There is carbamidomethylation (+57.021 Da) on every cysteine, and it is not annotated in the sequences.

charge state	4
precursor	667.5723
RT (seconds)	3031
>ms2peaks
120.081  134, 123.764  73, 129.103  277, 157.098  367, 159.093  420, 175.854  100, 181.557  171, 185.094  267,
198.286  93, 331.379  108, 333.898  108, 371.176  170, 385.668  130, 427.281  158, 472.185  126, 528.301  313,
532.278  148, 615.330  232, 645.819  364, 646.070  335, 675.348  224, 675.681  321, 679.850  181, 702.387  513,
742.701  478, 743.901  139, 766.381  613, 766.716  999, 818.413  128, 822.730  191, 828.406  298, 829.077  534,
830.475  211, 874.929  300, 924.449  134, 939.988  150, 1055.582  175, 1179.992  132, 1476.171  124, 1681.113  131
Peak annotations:
- 532.278: y4
- 702.387: y6
- 830.475: y7
- 1055.582: y9
- 528.301: y9^2
- 615.330: y11^2
- 679.850: y12^2
- 874.929: y15^2
- 675.348: y17^3
- 742.701: y19^3
- 766.381: y20^3
- 828.406: y21^3
- 645.819: y22^4
- 185.094: b2
- 371.176: b3
- 157.098: a2
- 120.081: imm(F)
- 159.093: imm(W)
- 646.070: y22^4 iso1
- 675.681: y17^3 iso1
- 766.716: y20^3 iso1
Proposed peptide: SPWASDFKDFQESSPQKGLEVER, probability 99%
Chemical formula: C118H175N31O40
Precursor error: -0.4 ppm
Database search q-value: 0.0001
Source protein: Microtubule-associated protein 1A (MAP1A, P78559)
Protein positions: 1749-1771
Organism: Homo sapiens

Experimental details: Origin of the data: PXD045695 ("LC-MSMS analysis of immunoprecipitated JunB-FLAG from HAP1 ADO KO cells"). Biological source: Homo sapiens. Sample details: strain: HAP1; material: cells; genotype: ADO knockout, transfected with JUNB-FLAG plasmid; health: chronic myelogenous leukemia derived cell line; treatment: non-targeting control siRNA; dose: 25 nM siRNA; medium: IMDM; extract: JUNB-FLAG immunoprecipitation (Flag-Trap), Arg-C digest. Spectra from Orbitrap Eclipse, fragmentation method HCD.